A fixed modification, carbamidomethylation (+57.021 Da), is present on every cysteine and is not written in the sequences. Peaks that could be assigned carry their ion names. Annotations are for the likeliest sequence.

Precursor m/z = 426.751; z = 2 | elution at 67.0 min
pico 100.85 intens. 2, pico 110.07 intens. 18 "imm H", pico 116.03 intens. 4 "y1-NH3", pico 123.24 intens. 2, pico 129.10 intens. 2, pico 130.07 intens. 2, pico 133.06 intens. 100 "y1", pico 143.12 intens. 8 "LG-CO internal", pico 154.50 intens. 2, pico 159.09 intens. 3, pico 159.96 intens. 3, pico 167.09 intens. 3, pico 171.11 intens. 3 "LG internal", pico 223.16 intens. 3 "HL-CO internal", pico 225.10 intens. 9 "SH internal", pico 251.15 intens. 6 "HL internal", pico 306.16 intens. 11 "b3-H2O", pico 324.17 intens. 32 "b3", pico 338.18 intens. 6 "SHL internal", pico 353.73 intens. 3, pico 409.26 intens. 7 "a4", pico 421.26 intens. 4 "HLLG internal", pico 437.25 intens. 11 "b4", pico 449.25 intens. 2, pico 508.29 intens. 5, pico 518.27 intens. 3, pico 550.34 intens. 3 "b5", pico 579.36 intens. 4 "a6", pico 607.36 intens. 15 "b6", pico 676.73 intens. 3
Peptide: VSHLLGIN [almost certain, 98%]
Share of listed intensity explained: 87%
Bonds covered: 5 of 7
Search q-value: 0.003
Species: Homo sapiens
Neutral mass: 851.487 Da
Termini: one end was not made by the enzyme
Order not shown by the fragments: V1-H3

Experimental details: Derived from Homo sapiens. Sample details: strain: Ishikawa; material: cells; treatment: anti-HA immunoprecipitation. Protein digestion was performed with trypsin. Fragmentation: HCD; instrument: LTQ Orbitrap Elite.